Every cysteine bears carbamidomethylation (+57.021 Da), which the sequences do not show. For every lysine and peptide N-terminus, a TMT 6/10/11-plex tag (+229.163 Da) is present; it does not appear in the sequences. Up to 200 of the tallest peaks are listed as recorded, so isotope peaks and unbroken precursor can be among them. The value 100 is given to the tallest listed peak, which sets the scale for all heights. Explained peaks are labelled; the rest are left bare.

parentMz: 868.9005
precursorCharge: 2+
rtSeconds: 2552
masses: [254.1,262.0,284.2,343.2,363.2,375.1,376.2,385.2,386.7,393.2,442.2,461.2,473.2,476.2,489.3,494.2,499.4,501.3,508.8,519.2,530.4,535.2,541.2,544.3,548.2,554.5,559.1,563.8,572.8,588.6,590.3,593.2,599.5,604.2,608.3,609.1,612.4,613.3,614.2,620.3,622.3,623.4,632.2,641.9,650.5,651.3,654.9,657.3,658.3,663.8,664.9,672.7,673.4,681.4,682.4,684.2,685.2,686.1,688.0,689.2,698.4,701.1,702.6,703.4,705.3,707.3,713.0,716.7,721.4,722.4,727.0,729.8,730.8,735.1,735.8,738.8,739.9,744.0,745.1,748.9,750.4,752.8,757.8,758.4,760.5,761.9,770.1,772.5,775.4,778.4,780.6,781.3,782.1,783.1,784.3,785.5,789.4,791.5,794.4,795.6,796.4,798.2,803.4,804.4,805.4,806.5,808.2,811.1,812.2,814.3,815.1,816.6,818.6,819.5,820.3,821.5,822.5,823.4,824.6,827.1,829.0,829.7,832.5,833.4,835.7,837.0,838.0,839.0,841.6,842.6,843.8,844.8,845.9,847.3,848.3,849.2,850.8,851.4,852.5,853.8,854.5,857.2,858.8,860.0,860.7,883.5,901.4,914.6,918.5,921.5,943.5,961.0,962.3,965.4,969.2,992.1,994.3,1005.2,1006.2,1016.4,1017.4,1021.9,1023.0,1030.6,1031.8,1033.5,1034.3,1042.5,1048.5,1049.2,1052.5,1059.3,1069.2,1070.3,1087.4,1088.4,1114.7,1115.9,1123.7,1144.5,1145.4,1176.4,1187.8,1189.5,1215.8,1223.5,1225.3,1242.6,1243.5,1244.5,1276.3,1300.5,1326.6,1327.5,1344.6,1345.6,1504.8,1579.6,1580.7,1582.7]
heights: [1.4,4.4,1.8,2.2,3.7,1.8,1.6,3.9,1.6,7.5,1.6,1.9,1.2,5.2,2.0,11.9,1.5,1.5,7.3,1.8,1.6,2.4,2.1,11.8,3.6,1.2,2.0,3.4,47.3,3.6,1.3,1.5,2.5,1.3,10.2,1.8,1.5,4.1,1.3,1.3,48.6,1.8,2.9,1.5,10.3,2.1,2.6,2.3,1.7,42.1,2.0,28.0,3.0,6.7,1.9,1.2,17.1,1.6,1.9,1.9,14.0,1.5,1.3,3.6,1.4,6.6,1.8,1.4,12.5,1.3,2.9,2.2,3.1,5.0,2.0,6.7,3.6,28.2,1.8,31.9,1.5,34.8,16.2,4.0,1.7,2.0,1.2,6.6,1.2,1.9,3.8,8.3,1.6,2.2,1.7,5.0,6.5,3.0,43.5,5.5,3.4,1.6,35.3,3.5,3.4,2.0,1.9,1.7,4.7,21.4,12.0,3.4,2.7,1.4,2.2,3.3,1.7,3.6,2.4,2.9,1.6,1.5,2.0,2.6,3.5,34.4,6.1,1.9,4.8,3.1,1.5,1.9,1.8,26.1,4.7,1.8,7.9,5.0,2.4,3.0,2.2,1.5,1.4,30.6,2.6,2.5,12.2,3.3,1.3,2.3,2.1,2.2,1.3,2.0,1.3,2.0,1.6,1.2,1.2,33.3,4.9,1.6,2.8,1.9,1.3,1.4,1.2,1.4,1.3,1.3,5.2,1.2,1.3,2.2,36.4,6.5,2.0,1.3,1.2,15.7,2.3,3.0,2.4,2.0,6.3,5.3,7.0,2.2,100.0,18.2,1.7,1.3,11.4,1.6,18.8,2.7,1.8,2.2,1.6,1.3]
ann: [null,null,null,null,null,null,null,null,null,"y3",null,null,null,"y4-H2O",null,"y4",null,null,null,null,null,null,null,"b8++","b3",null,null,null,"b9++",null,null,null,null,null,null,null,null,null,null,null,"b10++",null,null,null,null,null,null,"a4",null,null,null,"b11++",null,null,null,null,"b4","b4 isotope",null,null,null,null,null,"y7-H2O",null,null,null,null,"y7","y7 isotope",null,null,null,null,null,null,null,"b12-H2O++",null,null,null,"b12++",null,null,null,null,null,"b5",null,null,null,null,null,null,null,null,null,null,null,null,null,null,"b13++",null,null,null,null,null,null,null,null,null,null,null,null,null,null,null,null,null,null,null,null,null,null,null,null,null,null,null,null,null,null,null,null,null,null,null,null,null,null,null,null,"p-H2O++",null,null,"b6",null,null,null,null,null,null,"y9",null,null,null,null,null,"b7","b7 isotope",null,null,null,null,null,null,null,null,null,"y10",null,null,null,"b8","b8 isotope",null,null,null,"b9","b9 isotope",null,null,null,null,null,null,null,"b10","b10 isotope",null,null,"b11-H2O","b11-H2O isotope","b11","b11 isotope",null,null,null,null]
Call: ACSHSEDAGVTCTL - 0.99
Theoretical neutral mass: 1735.7708 Da
Precursor mass error: +9.0 ppm
Bonds covered: 11 of 13
Taxon: Homo sapiens
Neutral mass: 1735.786 Da
Order not fixed by the main ion series: A1-S3

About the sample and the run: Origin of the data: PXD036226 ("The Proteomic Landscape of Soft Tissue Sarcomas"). Organism of origin: Homo sapiens. Sample conditions: material: formalin-fixed paraffin-embedded tumour tissue; clinical group: soft tissue sarcoma; mixed: 10 sarcoma patient samples plus pooled reference; fraction: high-pH fraction 05. Cleaved with trypsin. Instrument: Orbitrap Fusion Lumos; fragmentation: CID. Fragment tolerance: 0.5 m/z.